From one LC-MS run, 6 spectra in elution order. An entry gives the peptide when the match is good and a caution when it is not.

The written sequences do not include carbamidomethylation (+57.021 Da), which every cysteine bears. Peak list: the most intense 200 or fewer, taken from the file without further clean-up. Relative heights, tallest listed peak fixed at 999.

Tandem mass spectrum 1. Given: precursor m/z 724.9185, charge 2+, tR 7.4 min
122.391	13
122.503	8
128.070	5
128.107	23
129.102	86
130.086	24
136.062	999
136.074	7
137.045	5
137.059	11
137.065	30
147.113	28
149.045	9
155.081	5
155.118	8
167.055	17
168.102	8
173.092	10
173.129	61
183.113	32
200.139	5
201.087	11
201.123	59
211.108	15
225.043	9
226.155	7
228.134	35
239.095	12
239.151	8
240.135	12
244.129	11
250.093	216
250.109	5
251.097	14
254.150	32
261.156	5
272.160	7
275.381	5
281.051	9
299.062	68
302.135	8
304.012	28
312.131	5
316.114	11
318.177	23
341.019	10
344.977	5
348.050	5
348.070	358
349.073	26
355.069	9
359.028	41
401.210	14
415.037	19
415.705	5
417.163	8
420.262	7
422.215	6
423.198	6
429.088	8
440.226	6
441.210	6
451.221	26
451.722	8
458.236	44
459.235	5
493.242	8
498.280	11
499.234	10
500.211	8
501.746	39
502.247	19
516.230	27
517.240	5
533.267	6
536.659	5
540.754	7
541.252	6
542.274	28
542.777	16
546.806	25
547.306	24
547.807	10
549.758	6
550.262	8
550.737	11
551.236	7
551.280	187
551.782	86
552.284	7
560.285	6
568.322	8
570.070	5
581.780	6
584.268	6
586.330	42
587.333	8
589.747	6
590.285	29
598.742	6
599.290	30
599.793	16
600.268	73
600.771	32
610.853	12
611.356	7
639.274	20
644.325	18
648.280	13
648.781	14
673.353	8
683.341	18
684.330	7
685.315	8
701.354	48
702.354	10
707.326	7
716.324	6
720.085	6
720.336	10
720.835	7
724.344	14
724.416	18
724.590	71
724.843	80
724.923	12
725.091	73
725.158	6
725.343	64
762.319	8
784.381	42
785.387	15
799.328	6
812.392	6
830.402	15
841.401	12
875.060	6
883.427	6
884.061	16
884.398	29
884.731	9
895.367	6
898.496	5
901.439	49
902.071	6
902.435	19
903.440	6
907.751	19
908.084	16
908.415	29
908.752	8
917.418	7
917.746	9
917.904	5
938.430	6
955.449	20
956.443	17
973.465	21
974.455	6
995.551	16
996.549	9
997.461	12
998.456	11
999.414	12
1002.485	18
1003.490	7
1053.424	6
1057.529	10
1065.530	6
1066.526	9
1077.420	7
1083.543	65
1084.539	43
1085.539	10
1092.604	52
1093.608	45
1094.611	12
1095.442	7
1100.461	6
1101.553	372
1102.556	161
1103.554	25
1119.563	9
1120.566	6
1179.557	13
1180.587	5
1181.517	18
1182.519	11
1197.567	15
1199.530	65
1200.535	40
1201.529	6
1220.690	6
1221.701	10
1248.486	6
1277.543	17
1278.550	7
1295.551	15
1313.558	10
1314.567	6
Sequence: VQKPPPKPGAATEK as its M+1 isotope
Probability: 35%
Also possible: other [65%]
Interpreted peaks:
y1-H2O 129.10
y11 1092.60
y11 iso1 1093.61
b2 228.13
y1 147.11
y11 2+ 546.81
y11 2+ iso1 547.31
y1-NH3 130.09
precursor 2+ 724.42
y10 995.55
b2-NH3 211.11
y12 2+ 610.85
precursor 2+ iso1 724.92
y11 iso2 1094.61
y10 2+ 498.28
y12 iso1 1221.70
y11 2+ iso2 547.81
y10 iso1 996.55
y7 673.35
y12 2+ iso1 611.36
y12 1220.69
y9 898.50
a2 200.14

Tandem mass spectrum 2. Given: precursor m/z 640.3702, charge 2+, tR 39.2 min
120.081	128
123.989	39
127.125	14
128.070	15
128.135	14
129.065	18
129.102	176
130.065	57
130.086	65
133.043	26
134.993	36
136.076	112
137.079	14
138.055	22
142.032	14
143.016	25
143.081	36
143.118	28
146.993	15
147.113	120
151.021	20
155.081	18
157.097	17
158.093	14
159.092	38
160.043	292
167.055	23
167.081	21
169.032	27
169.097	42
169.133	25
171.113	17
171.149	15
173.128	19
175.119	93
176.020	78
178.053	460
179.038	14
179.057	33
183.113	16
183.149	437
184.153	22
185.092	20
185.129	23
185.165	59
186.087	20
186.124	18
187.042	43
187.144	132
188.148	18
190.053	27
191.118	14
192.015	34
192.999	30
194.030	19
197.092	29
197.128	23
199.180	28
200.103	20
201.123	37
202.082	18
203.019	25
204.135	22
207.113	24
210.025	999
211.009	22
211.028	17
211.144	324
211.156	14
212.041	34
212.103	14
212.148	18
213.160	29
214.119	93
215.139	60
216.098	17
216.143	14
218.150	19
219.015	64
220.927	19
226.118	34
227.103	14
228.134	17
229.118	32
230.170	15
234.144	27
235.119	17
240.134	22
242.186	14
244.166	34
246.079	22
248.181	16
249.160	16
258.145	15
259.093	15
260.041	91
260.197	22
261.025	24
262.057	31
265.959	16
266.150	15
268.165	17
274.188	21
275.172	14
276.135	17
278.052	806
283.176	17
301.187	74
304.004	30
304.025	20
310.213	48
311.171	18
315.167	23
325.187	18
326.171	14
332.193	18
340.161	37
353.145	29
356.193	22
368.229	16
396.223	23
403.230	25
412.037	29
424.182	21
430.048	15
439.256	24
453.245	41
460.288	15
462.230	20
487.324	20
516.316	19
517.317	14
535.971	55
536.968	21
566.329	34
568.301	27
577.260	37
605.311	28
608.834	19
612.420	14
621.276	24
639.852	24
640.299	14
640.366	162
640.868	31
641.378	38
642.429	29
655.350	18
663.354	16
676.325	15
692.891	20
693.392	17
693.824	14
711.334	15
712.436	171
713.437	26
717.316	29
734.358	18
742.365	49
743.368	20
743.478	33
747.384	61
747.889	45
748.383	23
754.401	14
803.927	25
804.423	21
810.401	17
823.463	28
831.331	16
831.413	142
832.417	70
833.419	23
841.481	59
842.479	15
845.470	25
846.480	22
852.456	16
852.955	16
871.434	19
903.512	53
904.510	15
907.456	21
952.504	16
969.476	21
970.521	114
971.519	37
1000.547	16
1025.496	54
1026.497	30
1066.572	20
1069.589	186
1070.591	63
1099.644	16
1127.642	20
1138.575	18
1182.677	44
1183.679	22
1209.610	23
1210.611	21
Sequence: PLVEEPQNLIK
Probability: 99%
Elemental formula: C58H98N14O18
Monoisotopic mass: 1278.7184 Da
Bond coverage: 9 of 10
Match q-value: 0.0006
Taxon: Homo sapiens
Interpreted peaks:
a2 183.15
b2 211.14
y9 1069.59
y1-H2O 129.10
y6 712.44
precursor 2+ 640.37
y1 147.11
y8 970.52
y1-NH3 130.09
y9 iso1 1070.59
y7 841.48
b3 310.21
y10 1182.68
internal-PQNL 453.25
internal-PQN 340.16
y8 iso1 971.52
internal-PQNLI 566.33
precursor 2+ iso1 640.87
y7-H2O 823.46
b5 568.30
y6 iso1 713.44
b4 439.26
internal-QNL 356.19
y2 260.20
a2 iso1 184.15
y10 iso1 1183.68
b8 907.46
y4 487.32
y8-H2O 952.50
y7 iso1 842.48
y2-H2O 242.19

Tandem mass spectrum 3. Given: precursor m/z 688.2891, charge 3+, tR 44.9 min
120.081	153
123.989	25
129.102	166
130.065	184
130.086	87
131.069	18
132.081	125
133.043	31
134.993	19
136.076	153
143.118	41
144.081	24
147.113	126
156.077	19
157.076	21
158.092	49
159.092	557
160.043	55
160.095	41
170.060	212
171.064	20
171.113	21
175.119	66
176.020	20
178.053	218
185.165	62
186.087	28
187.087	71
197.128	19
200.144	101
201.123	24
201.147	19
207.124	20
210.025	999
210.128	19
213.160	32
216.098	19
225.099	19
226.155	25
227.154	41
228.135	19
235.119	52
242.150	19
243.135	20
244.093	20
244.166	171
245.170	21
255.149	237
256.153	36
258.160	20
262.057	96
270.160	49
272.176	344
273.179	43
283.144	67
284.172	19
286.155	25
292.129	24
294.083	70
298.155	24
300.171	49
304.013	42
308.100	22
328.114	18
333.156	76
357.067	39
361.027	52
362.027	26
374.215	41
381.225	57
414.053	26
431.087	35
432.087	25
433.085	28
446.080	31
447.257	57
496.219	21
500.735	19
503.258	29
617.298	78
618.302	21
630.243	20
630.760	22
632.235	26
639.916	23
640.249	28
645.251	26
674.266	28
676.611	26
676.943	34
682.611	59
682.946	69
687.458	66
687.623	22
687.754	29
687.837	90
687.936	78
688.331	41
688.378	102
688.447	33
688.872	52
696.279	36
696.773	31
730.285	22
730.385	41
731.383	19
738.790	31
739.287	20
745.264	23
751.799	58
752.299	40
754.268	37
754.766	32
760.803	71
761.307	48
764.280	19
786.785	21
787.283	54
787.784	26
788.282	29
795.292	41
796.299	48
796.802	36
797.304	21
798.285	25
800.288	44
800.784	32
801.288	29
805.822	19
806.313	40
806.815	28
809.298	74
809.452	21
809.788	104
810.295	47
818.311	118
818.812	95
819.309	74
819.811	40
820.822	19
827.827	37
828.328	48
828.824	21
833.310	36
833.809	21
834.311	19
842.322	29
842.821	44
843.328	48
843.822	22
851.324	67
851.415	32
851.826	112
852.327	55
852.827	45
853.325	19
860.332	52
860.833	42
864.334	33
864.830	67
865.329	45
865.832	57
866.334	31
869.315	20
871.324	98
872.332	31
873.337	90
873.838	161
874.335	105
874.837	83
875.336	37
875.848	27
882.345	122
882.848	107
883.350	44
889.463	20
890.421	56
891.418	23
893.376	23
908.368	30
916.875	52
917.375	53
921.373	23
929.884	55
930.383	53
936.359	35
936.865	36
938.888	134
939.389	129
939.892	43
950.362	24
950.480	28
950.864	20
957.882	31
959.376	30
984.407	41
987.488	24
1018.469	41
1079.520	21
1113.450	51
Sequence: WLQDEMAFCYTQAPHK + a calcium ion in place of two protons (+37.947 Da) (site open)
Probability: 35%
Also possible: other [65%]
Interpreted peaks:
imm W 159.09
a2 272.18
y1-H2O 129.10
y14-NH3 2+ 873.84
imm F 120.08
imm Y 136.08
y15 2+ 938.89
y15 2+ iso1 939.39
y1 147.11
y14 2+ 882.35
y13 2+ 818.31
y14 2+ iso1 882.85
y14-NH3 2+ iso1 874.34
y13 2+ iso1 818.81
y14-H2O 2+ 873.34
y1-NH3 130.09
y14-NH3 2+ iso2 874.84
y13 2+ iso2 819.31
y12 2+ 760.80
precursor-NH3 3+ iso1 682.95
precursor-NH3 3+ 682.61
y12-H2O 2+ 751.80
y3 381.23
y15-H2O 2+ 929.88
y15-H2O 2+ iso1 930.38
b2 300.17
y12 2+ iso1 761.31
y14 2+ iso2 883.35
y15 2+ iso2 939.89
a2 iso1 273.18
imm W iso1 160.10
y12-H2O 2+ iso1 752.30
y13 2+ iso3 819.81
y14-NH3 2+ iso3 875.34
imm C(cam) 133.04
b15-NH3 2+ 950.36
b15-NH3 2+ iso1 950.86
y2 284.17

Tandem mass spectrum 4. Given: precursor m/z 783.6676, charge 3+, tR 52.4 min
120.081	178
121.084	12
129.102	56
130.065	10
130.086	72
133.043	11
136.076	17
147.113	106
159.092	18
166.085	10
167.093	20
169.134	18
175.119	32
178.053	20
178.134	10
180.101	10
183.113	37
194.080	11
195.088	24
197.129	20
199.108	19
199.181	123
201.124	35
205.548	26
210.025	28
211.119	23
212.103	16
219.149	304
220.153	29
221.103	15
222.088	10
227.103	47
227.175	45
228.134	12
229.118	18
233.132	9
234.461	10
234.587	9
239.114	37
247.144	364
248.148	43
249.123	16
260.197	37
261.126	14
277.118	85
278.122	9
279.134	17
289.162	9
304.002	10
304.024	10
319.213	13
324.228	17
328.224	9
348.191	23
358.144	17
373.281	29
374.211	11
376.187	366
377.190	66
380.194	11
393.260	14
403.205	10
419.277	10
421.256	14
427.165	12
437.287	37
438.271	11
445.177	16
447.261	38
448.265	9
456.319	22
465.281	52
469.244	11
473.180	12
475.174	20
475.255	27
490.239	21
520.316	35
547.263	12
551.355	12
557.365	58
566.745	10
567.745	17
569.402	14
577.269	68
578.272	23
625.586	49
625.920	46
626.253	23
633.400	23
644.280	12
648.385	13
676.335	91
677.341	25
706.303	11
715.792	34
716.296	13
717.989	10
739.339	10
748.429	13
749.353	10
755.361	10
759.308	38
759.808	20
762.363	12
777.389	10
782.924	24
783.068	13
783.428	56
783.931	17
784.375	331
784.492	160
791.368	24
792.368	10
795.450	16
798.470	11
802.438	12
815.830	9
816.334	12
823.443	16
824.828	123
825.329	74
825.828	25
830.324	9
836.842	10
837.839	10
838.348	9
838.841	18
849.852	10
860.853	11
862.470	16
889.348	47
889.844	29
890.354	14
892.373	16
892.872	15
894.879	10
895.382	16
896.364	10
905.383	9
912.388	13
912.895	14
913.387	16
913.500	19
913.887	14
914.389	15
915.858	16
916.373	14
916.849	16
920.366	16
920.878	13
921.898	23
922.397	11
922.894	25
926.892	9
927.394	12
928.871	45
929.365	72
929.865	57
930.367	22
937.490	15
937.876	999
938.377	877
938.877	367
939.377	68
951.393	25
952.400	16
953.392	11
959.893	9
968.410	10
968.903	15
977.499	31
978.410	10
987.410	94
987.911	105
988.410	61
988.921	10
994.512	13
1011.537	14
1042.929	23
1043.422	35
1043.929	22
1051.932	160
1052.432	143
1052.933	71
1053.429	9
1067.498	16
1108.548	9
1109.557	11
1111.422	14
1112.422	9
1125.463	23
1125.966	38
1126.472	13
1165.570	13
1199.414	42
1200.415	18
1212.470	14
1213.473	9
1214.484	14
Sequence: no reliable match

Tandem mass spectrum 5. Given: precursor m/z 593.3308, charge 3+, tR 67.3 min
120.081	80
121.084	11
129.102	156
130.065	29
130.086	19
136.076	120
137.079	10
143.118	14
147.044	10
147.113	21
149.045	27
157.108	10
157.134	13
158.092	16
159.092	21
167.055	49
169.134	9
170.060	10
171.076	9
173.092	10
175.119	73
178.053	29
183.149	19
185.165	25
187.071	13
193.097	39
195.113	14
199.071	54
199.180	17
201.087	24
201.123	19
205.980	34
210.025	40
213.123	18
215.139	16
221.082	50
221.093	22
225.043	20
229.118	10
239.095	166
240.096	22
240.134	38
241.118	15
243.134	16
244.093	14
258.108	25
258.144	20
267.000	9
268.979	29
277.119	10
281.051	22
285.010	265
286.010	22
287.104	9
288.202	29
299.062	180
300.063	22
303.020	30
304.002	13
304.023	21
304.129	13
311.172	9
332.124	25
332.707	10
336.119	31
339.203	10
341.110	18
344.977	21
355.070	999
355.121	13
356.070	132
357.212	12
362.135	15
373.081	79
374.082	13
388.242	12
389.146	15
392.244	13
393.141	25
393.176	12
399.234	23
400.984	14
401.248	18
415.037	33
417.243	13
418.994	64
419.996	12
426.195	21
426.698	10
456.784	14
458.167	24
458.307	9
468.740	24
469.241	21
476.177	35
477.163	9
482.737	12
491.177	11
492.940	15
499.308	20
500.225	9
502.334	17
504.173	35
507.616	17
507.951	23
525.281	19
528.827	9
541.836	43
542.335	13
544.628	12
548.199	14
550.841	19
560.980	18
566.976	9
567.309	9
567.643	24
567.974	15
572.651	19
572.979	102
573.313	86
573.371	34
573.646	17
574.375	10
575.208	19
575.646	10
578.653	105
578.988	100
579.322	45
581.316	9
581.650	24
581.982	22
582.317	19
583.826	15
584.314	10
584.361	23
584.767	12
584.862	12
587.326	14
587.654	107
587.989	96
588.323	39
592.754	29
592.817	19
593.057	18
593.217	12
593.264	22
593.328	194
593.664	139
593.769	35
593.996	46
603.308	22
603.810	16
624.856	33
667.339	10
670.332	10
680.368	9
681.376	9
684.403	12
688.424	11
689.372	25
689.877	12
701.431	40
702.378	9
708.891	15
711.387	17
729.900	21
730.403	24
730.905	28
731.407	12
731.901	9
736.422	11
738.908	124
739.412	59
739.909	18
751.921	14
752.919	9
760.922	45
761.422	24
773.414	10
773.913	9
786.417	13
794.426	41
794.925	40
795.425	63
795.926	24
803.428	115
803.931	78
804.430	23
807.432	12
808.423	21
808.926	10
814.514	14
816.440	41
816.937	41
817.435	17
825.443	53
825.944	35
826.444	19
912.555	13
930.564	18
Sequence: KEVEVVEIIQATIIR + a calcium ion in place of two protons (+37.947 Da) (site open)
Probability: 40%
Also possible: other [60%]
Interpreted peaks:
precursor 3+ 593.33
precursor 3+ iso1 593.66
precursor-NH3 3+ 587.65
precursor-NH3 3+ iso1 587.99
y1 175.12
y14 2+ 825.44
precursor 3+ iso2 594.00
y13 2+ 760.92
y14-H2O 2+ 816.44
y14-H2O 2+ iso1 816.94
y6 701.43
precursor-NH3 3+ iso2 588.32
b2-H2O 240.13
y14 2+ iso1 825.94
y5 573.37
y2 288.20
y13 2+ iso1 761.42
y13 3+ iso1 507.95
b10 2+ 603.31
b7 2+ 426.20
b2 258.14
y14 2+ iso2 826.44
y14-H2O 2+ iso2 817.44
y4 502.33
y12 2+ 711.39
y13 3+ 507.62
b10 2+ iso1 603.81
y1-NH3 158.09
b2-NH3 241.12
y7 814.51
precursor-H2O 3+ 587.33
y13-H2O 2+ 751.92
b8 2+ 482.74
y6-NH3 684.40
b3 357.21
b7 2+ iso1 426.70
y1-H2O 157.11
y5 iso1 574.38
b3-H2O 339.20
y12-H2O 2+ 702.38
y9 2+ 528.83

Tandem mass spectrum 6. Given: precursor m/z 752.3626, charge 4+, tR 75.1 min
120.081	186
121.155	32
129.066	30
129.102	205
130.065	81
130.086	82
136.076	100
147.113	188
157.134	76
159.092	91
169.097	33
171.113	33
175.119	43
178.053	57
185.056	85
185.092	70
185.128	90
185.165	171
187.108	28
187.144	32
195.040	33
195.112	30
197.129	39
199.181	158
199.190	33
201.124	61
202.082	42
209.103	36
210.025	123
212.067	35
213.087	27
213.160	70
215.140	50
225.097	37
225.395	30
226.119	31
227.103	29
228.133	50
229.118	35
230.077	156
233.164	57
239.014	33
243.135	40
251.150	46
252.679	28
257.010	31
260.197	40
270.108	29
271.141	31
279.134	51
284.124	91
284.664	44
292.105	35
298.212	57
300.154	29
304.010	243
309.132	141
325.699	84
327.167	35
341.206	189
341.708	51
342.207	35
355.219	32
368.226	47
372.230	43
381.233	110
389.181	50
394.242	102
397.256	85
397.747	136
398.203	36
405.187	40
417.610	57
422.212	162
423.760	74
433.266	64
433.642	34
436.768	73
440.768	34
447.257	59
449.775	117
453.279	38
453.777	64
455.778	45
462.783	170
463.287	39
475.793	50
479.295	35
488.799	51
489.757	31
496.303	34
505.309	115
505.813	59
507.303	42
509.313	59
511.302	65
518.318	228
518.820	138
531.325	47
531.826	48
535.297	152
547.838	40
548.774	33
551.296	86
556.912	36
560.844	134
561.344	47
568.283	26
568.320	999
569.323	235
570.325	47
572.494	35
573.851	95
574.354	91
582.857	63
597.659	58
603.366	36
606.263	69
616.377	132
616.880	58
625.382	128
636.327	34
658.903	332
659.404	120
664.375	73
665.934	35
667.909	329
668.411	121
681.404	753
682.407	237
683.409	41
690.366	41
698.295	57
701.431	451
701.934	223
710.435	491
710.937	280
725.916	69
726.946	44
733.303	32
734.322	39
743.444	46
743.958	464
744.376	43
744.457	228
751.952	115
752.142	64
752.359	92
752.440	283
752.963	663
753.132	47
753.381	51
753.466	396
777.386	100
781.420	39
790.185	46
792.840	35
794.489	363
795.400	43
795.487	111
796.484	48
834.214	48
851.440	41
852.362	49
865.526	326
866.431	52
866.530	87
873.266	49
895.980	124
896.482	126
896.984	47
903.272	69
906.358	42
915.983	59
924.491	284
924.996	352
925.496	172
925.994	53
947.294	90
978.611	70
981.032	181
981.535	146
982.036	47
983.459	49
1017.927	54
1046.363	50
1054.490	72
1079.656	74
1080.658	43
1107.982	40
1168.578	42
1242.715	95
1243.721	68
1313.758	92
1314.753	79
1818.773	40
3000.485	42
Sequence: DNSSTFELVLGPDQHAYTLALLGNHLK + an iron(III) ion in place of three protons (+52.911 Da) (site open)
Probability: 90%
Taxon: Homo sapiens
Interpreted peaks:
y5 568.32
y6 681.40
y7 794.49
y17 2+ iso1 925.00
y8 865.53
y17 2+ 924.49
y6 iso1 682.41
y5 iso1 569.32
y1-H2O 129.10
y6 2+ 341.21
y1 147.11
imm F 120.08
y18 2+ 981.03
y17 2+ iso2 925.50
internal-LV-CO 185.17
internal-LGNH 422.21
b2 230.08
y18 2+ iso1 981.54
internal-GNH 309.13
y7 2+ 397.75
y16 2+ iso1 896.48
y16 2+ 895.98
y7 iso1 795.49
imm Y 136.08
y11 1242.72
precursor 4+ 752.36
y12 1313.76
b8 947.29
internal-LA 185.13
y8 iso1 866.53
y5-NH3 551.30
y3 397.26
y1-NH3 130.09
y12 iso1 1314.75
internal-LA-CO 157.13
y10 1079.66
y6-NH3 664.38
internal-PD-CO 185.09
y9 978.61
internal-LV 213.16
y13 2+ 725.92
y11 iso1 1243.72
y4 511.30
y8 2+ 433.27
y17-NH3 2+ 915.98
y16 3+ 597.66
internal-LAL 298.21
y17 2+ iso3 925.99
y6 2+ iso1 341.71
internal-TL 215.14
b9 1046.36
y7 iso2 796.48
b7 834.21
y10-H2O 2+ iso1 531.83
y18 2+ iso2 982.04
y10-H2O 2+ 531.33
y5 iso2 570.33
y16 2+ iso2 896.98
internal-HL 251.15
y5 2+ 284.66
y10 iso1 1080.66
a2 202.08
y6 iso2 683.41
y2 260.20
y14-NH3 2+ 781.42
internal-TL-H2O 197.13
internal-HA 209.10
y6 2+ iso2 342.21
b2-H2O 212.07
internal-LG 171.11
internal-TL-CO 187.14
internal-GPD 270.11
internal-PD 213.09

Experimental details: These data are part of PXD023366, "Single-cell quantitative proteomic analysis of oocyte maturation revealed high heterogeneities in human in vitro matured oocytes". Taxon: Homo sapiens. Sample conditions: material: oocyte (single cell); time: germinal vesicle stage; treatment: none (immature). The enzyme used for digestion was trypsin. Fragmentation was carried out by HCD, with Q Exactive HF as the instrument.